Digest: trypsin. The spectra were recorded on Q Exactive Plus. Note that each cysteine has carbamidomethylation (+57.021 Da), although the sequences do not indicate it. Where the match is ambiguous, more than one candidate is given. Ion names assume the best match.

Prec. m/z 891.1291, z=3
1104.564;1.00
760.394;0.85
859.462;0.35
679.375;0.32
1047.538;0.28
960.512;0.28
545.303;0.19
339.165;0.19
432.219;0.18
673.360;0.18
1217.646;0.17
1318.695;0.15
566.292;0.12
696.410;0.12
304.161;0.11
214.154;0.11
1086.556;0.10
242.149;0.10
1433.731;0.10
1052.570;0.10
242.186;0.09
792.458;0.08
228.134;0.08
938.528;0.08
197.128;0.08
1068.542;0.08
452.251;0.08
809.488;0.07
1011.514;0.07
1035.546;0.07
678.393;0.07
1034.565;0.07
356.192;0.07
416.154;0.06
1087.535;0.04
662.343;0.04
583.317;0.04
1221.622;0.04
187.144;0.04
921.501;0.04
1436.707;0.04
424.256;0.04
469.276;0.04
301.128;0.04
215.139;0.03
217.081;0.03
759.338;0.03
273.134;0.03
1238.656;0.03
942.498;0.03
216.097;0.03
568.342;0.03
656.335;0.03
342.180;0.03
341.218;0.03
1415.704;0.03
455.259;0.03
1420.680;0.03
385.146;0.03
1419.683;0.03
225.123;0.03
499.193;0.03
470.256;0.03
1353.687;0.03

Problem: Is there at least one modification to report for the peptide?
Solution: No modification to report.

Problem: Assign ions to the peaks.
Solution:
  304.161 y2 +ER
  432.219 y3 +Q
  545.303 y4 +L
  673.360 y5 +Q
  760.394 y6 +S
  859.462 y7 +V
  960.512 y8 +T
  1047.538 y9 +S
  1104.564 y10 +G
  1217.646 y11 +L
  1318.695 y12 +T
  1433.731 y13 +D
  242.149 b2 +QL
  356.192 b3 +N
  469.276 b4 +L
  583.317 b5 +N
  696.410 b6 +L
  809.488 b7 +L
  938.528 b8 +E
  1052.570 b9 +N
  1238.656 b10 +W
  1353.687 b11 +D
  656.335 y5-NH3
  942.498 y8-H2O
  1086.556 y10-H2O
  1087.535 y10-NH3
  1415.704 y13-H2O
  225.123 b2-NH3
  339.165 b3-NH3
  452.251 b4-NH3
  566.292 b5-NH3
  678.393 b6-H2O
  679.375 b6-NH3
  792.458 b7-NH3
  921.501 b8-NH3
  1034.565 b9-H2O
  1035.546 b9-NH3
  1221.622 b10-NH3
  1436.707 b12-H2O
  214.154 a2
  187.144 TL-CO internal
  197.128 TL-H2O internal
  215.139 TL internal
  216.097 SQ internal
  217.081 DT internal
  228.134 LN internal
  273.134 NW-CO internal
  301.128 NW internal
  341.218 LNL internal
  416.154 NWD internal
  455.259 LNLN internal

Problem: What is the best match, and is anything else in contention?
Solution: QLNLNLLENWDTLGSTVSQLQER
Est. probability: 99%
Next best: none

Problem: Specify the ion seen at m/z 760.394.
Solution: At m/z 760.394: y6, corresponding to the last 6 residues (SQLQER), charge 1+.

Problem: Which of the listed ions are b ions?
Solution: b2, b3, b4, b5, b6, b7, b8, b9, b10 and b11.

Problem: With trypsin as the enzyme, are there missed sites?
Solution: It has none.

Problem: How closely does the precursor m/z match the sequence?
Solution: Theory gives m/z 891.1277; the error is then +1.6 ppm.